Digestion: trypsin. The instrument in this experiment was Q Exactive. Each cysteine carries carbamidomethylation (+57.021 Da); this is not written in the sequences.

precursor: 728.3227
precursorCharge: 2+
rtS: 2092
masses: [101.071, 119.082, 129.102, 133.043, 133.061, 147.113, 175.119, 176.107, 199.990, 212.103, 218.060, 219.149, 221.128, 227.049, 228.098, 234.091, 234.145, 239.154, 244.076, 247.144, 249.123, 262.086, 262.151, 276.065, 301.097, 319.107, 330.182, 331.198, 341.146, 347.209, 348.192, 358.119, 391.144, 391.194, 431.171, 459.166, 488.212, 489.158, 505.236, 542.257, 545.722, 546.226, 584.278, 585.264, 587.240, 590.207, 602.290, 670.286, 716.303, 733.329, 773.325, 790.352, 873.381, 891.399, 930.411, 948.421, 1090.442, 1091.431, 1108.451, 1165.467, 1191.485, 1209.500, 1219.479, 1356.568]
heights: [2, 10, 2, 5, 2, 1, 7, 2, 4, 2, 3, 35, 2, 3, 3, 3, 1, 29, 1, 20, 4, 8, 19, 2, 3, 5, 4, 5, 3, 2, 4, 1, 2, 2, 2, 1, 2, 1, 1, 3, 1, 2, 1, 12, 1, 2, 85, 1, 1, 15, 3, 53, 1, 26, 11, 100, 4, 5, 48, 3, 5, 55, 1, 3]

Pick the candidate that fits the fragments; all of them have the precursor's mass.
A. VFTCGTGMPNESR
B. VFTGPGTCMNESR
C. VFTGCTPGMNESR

Answer A: VFTCGTGMPNESR. Looking at matched b and y ions, we get 14 for A, 9 for B and 11 for C.

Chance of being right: 99%
Identified fragments: {"133.04": "C(cam) immonium", "175.12": "y1", "212.10": "internal-PN", "218.06": "internal-CG", "219.15": "a2", "221.13": "internal-FT-CO", "234.09": "internal-TC-CO", "244.08": "internal-TC-H2O", "247.14": "b2", "249.12": "internal-FT", "262.09": "internal-TC", "262.15": "y2", "301.10": "internal-TCG-H2O", "319.11": "internal-TCG", "330.18": "b3-H2O", "341.15": "internal-PNE", "348.19": "b3", "391.19": "y3", "488.21": "y4-NH3", "505.24": "y4", "545.72": "y10-H2O++", "584.28": "y5-H2O", "585.26": "y5-NH3", "602.29": "y5", "716.30": "y6-NH3", "733.33": "y6", "773.33": "y7-NH3", "790.35": "y7", "873.38": "y8-H2O", "891.40": "y8", "930.41": "y9-H2O", "948.42": "y9", "1090.44": "y10-H2O", "1091.43": "y10-NH3", "1108.45": "y10", "1191.49": "y11-H2O", "1209.50": "y11", "1356.57": "y12"}